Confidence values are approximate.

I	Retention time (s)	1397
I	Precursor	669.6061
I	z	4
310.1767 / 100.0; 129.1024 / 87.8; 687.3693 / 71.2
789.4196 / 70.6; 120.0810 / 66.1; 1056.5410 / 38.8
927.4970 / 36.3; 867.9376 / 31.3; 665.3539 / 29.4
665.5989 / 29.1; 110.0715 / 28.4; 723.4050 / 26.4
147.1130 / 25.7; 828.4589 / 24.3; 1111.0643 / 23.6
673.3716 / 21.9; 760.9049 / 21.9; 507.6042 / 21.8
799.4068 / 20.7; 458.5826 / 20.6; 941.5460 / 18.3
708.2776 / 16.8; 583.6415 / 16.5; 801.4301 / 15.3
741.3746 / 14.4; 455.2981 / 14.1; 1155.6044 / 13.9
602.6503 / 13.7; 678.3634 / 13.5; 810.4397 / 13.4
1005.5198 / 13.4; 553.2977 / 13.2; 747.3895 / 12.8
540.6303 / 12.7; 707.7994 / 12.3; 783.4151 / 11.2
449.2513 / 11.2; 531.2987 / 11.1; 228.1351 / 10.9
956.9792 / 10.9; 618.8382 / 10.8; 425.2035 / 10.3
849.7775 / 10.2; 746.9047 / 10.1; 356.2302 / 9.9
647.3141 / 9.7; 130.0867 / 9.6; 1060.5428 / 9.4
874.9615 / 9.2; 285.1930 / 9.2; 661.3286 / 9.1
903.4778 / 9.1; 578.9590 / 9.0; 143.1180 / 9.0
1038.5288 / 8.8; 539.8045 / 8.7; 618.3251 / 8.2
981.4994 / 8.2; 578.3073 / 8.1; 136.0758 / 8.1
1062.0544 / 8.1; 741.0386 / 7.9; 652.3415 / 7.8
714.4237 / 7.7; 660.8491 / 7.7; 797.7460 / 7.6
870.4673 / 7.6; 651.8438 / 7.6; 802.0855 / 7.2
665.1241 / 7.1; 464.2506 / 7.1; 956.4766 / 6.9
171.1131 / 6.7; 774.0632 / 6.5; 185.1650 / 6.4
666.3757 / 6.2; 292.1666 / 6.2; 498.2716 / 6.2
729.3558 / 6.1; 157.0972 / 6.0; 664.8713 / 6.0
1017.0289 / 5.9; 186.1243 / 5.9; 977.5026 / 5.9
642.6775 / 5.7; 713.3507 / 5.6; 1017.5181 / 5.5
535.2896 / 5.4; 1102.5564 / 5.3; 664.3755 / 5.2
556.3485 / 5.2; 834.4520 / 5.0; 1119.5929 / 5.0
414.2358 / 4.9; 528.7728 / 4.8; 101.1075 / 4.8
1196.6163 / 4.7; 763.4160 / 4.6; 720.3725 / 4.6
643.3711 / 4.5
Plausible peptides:
- KGVAVTSANIHGTHFVEGFGIKDYK (confidence 0.99)
Modifications: none; Chemical formula: C122H187N33O35; Cleavages seen: 23 of 24; From protein: Type-2 serine--tRNA ligase (serS, O30520); Location: 438-462; Observed mass: 2674.395 Da
Peaks accounted for:
y1 147.1130
y2 310.1767
y3 425.2035
y4 553.2977
y5 666.3757
y6 723.4050
y7 870.4673
y8 927.4970
y8++ 464.2506
y9 1056.5410
y9++ 528.7728
y10 1155.6044
y10++ 578.3073
y11++ 651.8438
y12++ 720.3725
y14++ 799.4068
y15++ 867.9376
y15+++ 578.9590
y17++ 981.4994
y18++ 1017.0289
y19++ 1060.5428
y20++ 1111.0643
y20+++ 741.0386
y21+++ 774.0632
y22+++ 797.7460
y24+++ 849.7775
b2 186.1243
b3 285.1930
b4 356.2302
b5 455.2981
b6 556.3485
b7 643.3711
b8 714.4237
b9 828.4589
b10 941.5460
b11++ 539.8045
b13++ 618.8382
b14++ 687.3693
b14+++ 458.5826
b15++ 760.9049
b15+++ 507.6042
b16++ 810.4397
b16+++ 540.6303
b17++ 874.9615
b17+++ 583.6415
b18++ 903.4778
b18+++ 602.6503
b20++ 1005.5198
b21++ 1062.0544
b23+++ 789.4196
y1-H2O 129.1024
y1-NH3 130.0867
y2-H2O 292.1666
y4-H2O 535.2896
y9-H2O 1038.5288
y20-NH3++ 1102.5564
b11-NH3++ 531.2987
b14-H2O++ 678.3634
b16-H2O++ 801.4301
a1 101.1075
prec-NH3++++ 665.3539
int VA-CO 143.1180
int GV 157.0972
int VA 171.1131
int NI 228.1351
int GIKD 414.2358
imm. H 110.0715
imm. F 120.0810
imm. Y 136.0758
y11++ iso1 652.3415
prec-NH3++++ iso1 665.5989
y20+++ iso1 741.3746

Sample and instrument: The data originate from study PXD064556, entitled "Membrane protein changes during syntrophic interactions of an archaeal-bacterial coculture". The study covers Nitratidesulfovibrio vulgaris str. Hildenborough and Methanococcus maripaludis S2. Conditions of this sample: treatment: monoculture; material: whole cells; medium: CCMA medium, anaerobic, 37 °C; time: stationary phase. Protease: trypsin. Fragment spectra were generated by HCD and measured on Orbitrap Exploris 480.